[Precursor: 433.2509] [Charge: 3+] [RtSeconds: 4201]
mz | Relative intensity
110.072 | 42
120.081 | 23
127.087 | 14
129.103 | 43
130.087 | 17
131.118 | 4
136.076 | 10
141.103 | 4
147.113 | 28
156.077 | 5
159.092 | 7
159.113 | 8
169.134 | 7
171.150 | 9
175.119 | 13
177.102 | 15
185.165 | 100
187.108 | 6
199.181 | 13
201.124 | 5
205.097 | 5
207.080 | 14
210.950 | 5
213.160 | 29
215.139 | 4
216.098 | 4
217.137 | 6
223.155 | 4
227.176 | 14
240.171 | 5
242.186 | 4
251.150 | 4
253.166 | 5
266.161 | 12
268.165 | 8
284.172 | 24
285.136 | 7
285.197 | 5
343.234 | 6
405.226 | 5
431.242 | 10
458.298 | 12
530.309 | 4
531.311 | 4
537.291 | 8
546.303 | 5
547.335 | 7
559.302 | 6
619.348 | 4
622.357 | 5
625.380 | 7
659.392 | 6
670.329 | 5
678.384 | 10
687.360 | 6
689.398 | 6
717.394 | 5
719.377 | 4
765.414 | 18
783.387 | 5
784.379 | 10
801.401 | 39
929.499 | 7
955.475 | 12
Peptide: (carb)-LVIKNQQFHK, confident
Mods: carbamylation on the N-terminus
Molecular formula: C59H96N18O15
Calculated monoisotopic mass: 1296.7303 Da
Bond coverage: 7 of 9
Neutral mass: 1296.731 Da
Ion assignments:
  129.103 a1
  110.072 imm. H
  801.401 y6
  147.113 y1
  284.172 y2
  120.081 imm. F
  130.087 y1-17
  266.161 y2-18
  784.379 y6-17
  431.242 y3
  929.499 y7
  687.360 y5
  559.302 y4
  670.329 y5-17
  240.171 b4-18(2+)

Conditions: The sample material stems from Homo sapiens. Experimental condition: strain: HEK293T; material: cells; method: Q Exactive, data-dependent MS/MS. Protein digestion was performed with trypsin. The fragments were produced by HCD.